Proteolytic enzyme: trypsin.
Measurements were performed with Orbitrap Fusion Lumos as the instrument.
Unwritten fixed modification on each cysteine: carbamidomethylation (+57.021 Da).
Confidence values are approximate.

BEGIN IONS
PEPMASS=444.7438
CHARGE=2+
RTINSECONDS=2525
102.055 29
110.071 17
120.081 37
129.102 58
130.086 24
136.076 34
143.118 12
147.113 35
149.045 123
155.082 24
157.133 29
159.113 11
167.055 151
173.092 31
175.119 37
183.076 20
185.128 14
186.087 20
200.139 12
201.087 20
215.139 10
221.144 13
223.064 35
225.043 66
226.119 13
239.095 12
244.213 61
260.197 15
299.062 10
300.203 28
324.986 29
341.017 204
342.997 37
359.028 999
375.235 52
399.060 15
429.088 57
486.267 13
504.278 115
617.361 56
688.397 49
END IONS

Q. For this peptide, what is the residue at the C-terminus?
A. That is arginine (R).

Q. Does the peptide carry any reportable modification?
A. No, none to report.

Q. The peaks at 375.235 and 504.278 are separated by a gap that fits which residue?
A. Delta = 129.043; match: glutamate (E) (residue mass 129.043).

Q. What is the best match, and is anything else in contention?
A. EAALESLR
Match confidence: near certain, 99%

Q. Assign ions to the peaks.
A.
a1: 102.055
a2: 173.092
y1: 175.119
b2-H2O: 183.076
b2: 201.087
y3: 375.235
y4-H2O: 486.267
y4: 504.278
y5: 617.361
y6: 688.397

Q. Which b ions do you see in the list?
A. b2.